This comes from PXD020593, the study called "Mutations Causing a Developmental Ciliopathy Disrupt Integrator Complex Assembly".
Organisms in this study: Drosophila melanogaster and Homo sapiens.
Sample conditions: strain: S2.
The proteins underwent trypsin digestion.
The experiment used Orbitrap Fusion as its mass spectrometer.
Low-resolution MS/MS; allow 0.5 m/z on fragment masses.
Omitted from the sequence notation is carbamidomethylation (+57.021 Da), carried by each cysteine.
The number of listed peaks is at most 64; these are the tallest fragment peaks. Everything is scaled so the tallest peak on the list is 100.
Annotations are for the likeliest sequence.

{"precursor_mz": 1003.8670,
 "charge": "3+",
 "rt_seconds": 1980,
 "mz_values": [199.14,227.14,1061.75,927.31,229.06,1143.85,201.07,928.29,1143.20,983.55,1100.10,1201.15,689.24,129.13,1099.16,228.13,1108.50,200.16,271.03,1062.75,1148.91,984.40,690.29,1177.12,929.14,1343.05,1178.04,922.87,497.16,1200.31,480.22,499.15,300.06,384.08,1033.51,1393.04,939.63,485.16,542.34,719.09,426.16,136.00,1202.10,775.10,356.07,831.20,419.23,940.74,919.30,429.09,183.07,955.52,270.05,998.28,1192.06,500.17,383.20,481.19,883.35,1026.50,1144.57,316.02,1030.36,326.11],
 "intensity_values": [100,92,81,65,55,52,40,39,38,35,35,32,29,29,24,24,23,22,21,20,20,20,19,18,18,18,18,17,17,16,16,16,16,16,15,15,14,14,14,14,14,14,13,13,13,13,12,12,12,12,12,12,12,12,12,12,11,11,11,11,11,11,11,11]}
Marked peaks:
* 485.16 = y4
* 542.34 = y5 +G
* 775.10 = y13²⁺
* 883.35 = y15²⁺ +TD
* 983.55 = y17²⁺ +SN
* 1033.51 = y18²⁺ +V
* 1061.75 = y19²⁺ +G
* 1143.20 = y20²⁺ +Y
* 1343.05 = y24²⁺
* 227.14 = b2 +LI
* 326.11 = b3 +V
* 383.20 = b4 +G
* 497.16 = b5 +N
* 955.52 = b26³⁺
* 129.13 = y1-H2O
* 480.22 = b5-NH3
* 1026.50 = b10-H2O
* 199.14 = a2
* 689.24 = y6 or y18³⁺
* 136.00 = immonium Y
Peptide call: LIVGNLDYGVSNTDIKELFNDFGPIKK
Estimated confidence: 0.99
Modifications: none | Monoisotopic mass: 3008.5859 Da | Mass error: -2.2 ppm | Matched intensity: 39% | Bond coverage: 13 of 26 | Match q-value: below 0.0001 | From protein: LD24793p (Ref1, Q9V3E7) | Taxon: Drosophila melanogaster | Neutral mass: 3008.579 Da